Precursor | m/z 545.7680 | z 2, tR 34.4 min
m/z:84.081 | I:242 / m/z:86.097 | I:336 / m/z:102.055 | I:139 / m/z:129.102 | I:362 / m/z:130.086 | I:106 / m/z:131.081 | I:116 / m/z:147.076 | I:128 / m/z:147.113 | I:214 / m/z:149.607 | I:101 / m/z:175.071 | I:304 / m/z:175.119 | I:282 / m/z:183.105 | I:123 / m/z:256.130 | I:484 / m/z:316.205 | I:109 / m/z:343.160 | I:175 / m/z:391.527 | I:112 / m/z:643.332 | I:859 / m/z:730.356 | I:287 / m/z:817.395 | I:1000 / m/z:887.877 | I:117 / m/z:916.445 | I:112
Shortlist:
  SSVSSPSHFR (confidence 99%)
Mods: none
Formula: C46H71N15O16
Calculated monoisotopic mass: 1089.5203 Da
Mass error: +1.0 ppm
Explained intensity: 62%
Protein match: Uridine/cytidine kinase UKL1, chloroplastic (UKL2, Q9LK34)
Location: 35-44
Order taken from the database: P6-F9
Ions assigned: 147.076 [a2], 175.071 [b2], 175.119 [y1], 256.130 [b3-18], 343.160 [b4-18], 643.332 [y5], 730.356 [y6], 817.395 [y7]

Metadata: The sample is from Arabidopsis thaliana. Conditions of this sample: material: seedlings; time: 8 days growth, 6 h biotin labelling; medium: liquid medium; extract: streptavidin-purified biotinylated proteins, on-bead trypsin digest. The proteins were cleaved with trypsin. Source instrument: Q Exactive Plus.